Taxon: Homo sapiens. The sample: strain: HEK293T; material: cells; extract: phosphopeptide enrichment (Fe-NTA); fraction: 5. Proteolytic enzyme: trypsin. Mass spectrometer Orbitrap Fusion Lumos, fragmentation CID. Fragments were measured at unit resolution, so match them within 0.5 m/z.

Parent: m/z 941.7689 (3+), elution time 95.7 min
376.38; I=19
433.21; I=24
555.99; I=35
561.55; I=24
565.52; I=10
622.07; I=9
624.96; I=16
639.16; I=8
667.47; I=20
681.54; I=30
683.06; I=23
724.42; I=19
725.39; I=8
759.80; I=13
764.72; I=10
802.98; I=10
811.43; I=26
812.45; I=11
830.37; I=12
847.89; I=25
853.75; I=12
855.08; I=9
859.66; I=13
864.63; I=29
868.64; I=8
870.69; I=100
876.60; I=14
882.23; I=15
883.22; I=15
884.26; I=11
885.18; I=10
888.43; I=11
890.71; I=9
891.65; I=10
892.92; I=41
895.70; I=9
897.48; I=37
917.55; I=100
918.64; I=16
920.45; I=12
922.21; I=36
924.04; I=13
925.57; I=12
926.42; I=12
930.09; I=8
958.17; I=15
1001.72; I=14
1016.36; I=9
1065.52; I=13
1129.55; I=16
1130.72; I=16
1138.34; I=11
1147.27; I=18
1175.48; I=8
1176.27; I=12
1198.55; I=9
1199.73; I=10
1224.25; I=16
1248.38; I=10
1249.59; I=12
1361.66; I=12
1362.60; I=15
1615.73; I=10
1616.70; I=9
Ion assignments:
y1 +K[TMT6plex]: 376.38
y2 +G: 433.21
y3 +Q: 561.55
y4 +Y: 724.42
y5 +S: 811.43
y8²⁺ +PSD: 555.99
y10²⁺ +SS[Phospho]: 683.06
y12²⁺ +S[Phospho]Y: 847.89
b4: 667.47
b5 +Y: 830.37
b7 +DA: 1016.36
b8 +L: 1129.55
b9-H3PO4: 1198.55
b10-H3PO4: 1361.66
b10-H3PO4²⁺: 681.54
b12-H3PO4: 1615.73
b15-H3PO4²⁺: 958.17
b16-H3PO4²⁺: 1001.72
b18-H3PO4²⁺: 1147.27
a6: 917.55
y11²⁺ or b11-H2O²⁺: 764.72
y4 iso1: 725.39
b12-H3PO4 iso1: 1616.70
Peptide call: [TMT6plex]-INPIYDALS[Phospho]YSS[Phospho]PSDSYQGK[TMT6plex]
Estimated confidence: 0.40
Lower-ranked matches: [TMT6plex]-INPIYDALSYS[Phospho]S[Phospho]PSDSYQGK[TMT6plex] (prob. 0.35); other (prob. 0.25)
Precursor neutral mass: 2822.285 Da